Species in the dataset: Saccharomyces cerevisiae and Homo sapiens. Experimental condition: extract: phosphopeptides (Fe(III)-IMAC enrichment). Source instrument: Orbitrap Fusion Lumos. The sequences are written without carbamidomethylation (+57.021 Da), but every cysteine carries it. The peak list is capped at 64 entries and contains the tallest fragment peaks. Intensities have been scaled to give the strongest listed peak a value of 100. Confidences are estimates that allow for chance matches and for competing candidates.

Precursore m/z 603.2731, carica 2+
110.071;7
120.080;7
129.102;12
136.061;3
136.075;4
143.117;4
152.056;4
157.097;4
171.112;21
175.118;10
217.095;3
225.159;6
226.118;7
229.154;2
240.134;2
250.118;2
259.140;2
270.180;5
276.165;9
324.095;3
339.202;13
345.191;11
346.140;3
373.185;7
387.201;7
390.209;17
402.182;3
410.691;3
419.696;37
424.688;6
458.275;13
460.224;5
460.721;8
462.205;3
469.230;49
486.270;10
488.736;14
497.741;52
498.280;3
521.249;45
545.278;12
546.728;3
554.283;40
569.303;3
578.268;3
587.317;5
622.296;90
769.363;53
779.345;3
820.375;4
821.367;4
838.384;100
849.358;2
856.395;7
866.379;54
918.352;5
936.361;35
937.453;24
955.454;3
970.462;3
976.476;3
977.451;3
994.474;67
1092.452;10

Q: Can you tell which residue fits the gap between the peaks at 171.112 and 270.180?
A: The interval measures 99.068 and matches valine (V), residue mass 99.068.

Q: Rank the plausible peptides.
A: LGVS[Phospho]FTMNTR
Confidence: 0.99

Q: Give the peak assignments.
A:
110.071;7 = unknown
120.080;7 = imm F
129.102;12 = int. GV-CO
136.061;3 = unknown
136.075;4 = unknown
143.117;4 = a2
152.056;4 = unknown
157.097;4 = int. GV
171.112;21 = b2
175.118;10 = y1
217.095;3 = unknown
225.159;6 = unknown
226.118;7 = unknown
229.154;2 = unknown
240.134;2 = unknown
250.118;2 = unknown
259.140;2 = y2-NH3
270.180;5 = b3
276.165;9 = y2
324.095;3 = int. GVS[Phospho]
339.202;13 = b4-H3PO4
345.191;11 = unknown
346.140;3 = unknown
373.185;7 = y3-NH3
387.201;7 = unknown
390.209;17 = y3
402.182;3 = unknown
410.691;3 = unknown
419.696;37 = y7-H3PO4(2+)
424.688;6 = unknown
458.275;13 = unknown
460.224;5 = unknown
460.721;8 = unknown
462.205;3 = unknown
469.230;49 = y8-H3PO4(2+)
486.270;10 = b5-H3PO4
488.736;14 = unknown
497.741;52 = y9-H3PO4(2+)
498.280;3 = unknown
521.249;45 = y4
545.278;12 = unknown
546.728;3 = y9(2+)
554.283;40 = precursor-H3PO4(2+)
569.303;3 = unknown
578.268;3 = unknown
587.317;5 = b6-H3PO4
622.296;90 = y5
769.363;53 = y6
779.345;3 = unknown
820.375;4 = unknown
821.367;4 = unknown
838.384;100 = y7-H3PO4
849.358;2 = unknown
856.395;7 = unknown
866.379;54 = unknown
918.352;5 = y7-H2O
936.361;35 = y7
937.453;24 = y8-H3PO4
955.454;3 = unknown
970.462;3 = unknown
976.476;3 = unknown
977.451;3 = unknown
994.474;67 = y9-H3PO4
1092.452;10 = y9

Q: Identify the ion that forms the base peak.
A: m/z 838.384, ion y7-H3PO4, the last 7 residues (SFTMNTR), charge 1+ after loss of phosphoric acid.

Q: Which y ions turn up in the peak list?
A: y1, y2, y3, y4, y5, y6, y7 and y9.

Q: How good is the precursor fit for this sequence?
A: Using the theoretical m/z of 603.2729, one obtains an error of +0.4 ppm.

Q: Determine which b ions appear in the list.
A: b2 and b3.